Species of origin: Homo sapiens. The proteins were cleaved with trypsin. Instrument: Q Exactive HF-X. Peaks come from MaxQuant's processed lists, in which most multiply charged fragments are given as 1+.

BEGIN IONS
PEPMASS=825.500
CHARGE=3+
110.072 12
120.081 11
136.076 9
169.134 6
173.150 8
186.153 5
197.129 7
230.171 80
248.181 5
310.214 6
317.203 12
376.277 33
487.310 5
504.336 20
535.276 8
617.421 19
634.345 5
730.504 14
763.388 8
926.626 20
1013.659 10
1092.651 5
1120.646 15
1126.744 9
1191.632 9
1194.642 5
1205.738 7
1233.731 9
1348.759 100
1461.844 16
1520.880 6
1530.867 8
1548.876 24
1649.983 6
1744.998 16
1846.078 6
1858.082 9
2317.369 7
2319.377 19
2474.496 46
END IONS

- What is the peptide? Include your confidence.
  [+229.1629]-SMSVEK[+229.1629]IDISPVLLQK[+229.1629] (confidence 99%)

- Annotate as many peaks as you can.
  - internal PV-CO, 169.134
- internal PV, 197.129
- cleaved tag, 230.171
- internal PVL, 310.214
- b1+, 317.203
- y1+, 376.277
- y2-NH3+, 487.310
- y2+, 504.336
- b3+, 535.276
- y3+, 617.421
- b4+, 634.345
- y4+, 730.504
- b5+, 763.388
- y6+, 926.626
- y7+, 1013.659
- a6+, 1092.651
- b6+, 1120.646
- y8+, 1126.744
- a7+, 1205.738
- b7+, 1233.731
- b8+, 1348.759
- b9+, 1461.844
- a10+, 1520.880
- b10-H2O+, 1530.867
- b10+, 1548.876
- b12+, 1744.998
- b13+, 1858.082
- prec+, 2474.496

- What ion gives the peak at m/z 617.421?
  The ion y3+ gives the peak at m/z 617.421; it corresponds to the last 3 residues (LQK), charge 1+.

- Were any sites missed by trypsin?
  Uncut after K6; total 1.

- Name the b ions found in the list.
  b1, b3, b4, b5, b6, b7, b8, b9, b10, b12 and b13.